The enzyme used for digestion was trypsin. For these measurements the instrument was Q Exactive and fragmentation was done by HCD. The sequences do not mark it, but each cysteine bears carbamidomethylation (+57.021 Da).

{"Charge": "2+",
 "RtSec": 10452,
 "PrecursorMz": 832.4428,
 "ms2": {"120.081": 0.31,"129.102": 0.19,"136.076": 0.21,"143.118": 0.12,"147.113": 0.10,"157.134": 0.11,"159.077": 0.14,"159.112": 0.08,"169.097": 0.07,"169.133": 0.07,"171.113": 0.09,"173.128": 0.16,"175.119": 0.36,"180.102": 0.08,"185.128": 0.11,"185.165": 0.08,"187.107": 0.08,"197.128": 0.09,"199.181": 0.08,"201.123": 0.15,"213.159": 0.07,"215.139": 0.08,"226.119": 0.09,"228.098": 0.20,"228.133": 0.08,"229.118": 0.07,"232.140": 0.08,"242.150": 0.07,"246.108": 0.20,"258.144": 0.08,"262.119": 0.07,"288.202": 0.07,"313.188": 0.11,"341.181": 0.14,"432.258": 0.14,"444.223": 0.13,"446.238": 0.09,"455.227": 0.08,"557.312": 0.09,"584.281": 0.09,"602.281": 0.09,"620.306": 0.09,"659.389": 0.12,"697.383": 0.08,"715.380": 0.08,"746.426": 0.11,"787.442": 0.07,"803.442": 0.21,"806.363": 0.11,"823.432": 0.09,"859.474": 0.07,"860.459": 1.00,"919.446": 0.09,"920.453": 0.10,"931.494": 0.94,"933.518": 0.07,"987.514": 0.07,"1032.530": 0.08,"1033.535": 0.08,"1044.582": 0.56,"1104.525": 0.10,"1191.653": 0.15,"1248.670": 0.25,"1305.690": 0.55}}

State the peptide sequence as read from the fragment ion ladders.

With m/z 832.4428 and charge 2+, the precursor has a neutral mass of 1662.871 Da.

From the C-terminus, the y series, with water plus one proton (19.018) as its origin:
y1 175.119: +156.101 = R
y2 288.202: +113.083 = L/I
y4 432.258: +144.056 = a gap that may be G + S (this step gives no order)
y? 659.389: +227.131 = a gap that may be A + R, or L/I + N, or Q + V (this step gives no order)
y? 746.426: +87.037 = S
y? 803.442: +57.016 = G
y? 860.459: +57.017 = G
y? 931.494: +71.035 = A
y? 1044.582: +113.088 = L/I
y? 1191.653: +147.071 = F
y? 1248.670: +57.017 = G
y? 1305.690: +57.020 = G
Final y -> MH+: 358.19 = an unread stretch

b series, read from the N-terminus, starting from a proton (1.007):
b2 159.077: +158.070 = a gap that may be A + S, or G + T (this step gives no order)
b3 246.108: +87.031 = S
b? 620.306: +374.198 = an unread stretch

From b 246.108, y 1305.690 and the neutral mass: 113.09 = L/I

Result: [gap 158.070]SLGGFLAGGS[gap 227.131][gap 144.056]LR, incomplete where a mass is shown. Leu and Ile weigh the same, so both are written L.

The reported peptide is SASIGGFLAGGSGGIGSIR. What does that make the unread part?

158.070 = SA (calculated 158.069)
227.131 = GGI (calculated 227.127)
144.056 = GS (calculated 144.053)
Whole peptide: calculated 1662.869 Da, measured 1662.871.

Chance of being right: 99%
Peaks accounted for:
* 175.119 = y1
* 288.202 = y2
* 432.258 = y4
* 659.389 = y7
* 746.426 = y8
* 803.442 = y9
* 860.459 = y10
* 931.494 = y11
* 1044.582 = y12
* 1191.653 = y13
* 1248.670 = y14
* 1305.690 = y15
* 159.077 = b2
* 246.108 = b3
* 620.306 = b7
* 228.098 = b3-H2O
* 341.181 = b4-H2O
* 455.227 = b6-H2O
* 715.380 = b8-H2O
* 823.432 = precursor-H2O²⁺
* 143.118 = int. IG-CO
* 157.134 = int. LA-CO
* 171.113 = int. IG
* 173.128 = int. SI-CO
* 185.128 = int. LA
* 201.123 = int. SI
* 228.133 = int. IGG
* 242.150 = int. LAG
* 258.144 = int. SIG
* 262.119 = int. GGF
* 120.081 = F immonium